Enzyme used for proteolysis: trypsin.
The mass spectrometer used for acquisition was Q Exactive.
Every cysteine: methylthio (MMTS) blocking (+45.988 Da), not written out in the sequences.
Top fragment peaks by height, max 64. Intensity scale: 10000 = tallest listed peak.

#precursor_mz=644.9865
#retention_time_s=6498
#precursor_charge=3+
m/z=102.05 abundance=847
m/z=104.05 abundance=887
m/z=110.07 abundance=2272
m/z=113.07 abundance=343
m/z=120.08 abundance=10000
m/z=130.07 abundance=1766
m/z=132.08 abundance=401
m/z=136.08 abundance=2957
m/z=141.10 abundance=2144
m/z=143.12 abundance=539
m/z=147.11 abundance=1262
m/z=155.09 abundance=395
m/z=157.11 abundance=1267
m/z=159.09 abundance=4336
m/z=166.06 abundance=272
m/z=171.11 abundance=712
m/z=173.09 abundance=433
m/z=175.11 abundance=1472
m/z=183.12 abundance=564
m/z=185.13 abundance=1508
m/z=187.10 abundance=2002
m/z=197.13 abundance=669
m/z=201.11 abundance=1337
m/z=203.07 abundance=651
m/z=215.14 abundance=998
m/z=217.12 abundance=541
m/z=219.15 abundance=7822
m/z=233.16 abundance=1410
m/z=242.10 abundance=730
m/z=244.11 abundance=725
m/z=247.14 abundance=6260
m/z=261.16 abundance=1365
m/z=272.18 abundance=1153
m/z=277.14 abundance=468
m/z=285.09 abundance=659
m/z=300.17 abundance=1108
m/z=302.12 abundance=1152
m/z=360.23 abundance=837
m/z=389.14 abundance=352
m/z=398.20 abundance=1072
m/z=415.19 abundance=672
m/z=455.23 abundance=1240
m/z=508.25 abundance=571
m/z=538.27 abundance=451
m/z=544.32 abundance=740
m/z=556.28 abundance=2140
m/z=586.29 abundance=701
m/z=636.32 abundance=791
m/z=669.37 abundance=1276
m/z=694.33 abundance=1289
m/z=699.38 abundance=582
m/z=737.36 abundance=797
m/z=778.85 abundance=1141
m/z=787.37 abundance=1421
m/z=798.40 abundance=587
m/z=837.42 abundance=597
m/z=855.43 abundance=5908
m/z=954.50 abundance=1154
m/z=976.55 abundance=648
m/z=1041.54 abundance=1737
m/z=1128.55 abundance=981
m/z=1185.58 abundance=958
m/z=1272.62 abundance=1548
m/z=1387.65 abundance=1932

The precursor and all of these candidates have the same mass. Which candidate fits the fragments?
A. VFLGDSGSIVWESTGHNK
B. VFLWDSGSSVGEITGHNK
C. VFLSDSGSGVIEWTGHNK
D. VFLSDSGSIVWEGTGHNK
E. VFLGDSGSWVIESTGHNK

Answer: B
A count of matched b and y ions gives 7 for A, 17 for B, 7 for C, 7 for D and 7 for E.

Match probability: 99%
Interpreted peaks:
ion	m/z
imm E	102.05
imm H	110.07
imm F	120.08
y1	147.11
imm W	159.09
a2	219.15
b2	247.14
y2	261.16
int. LW-CO	272.18
int. LW	300.17
b3	360.23
int. WDS	389.14
y4	455.23
y5-H2O	538.27
y5	556.28
y6	669.37
y14++	694.33
y15-NH3++	778.85
y15++	787.37
y7	798.40
y8-H2O	837.42
y8	855.43
y9	954.50
y10	1041.54
y11	1128.55
y12	1185.58
y13	1272.62
y14	1387.65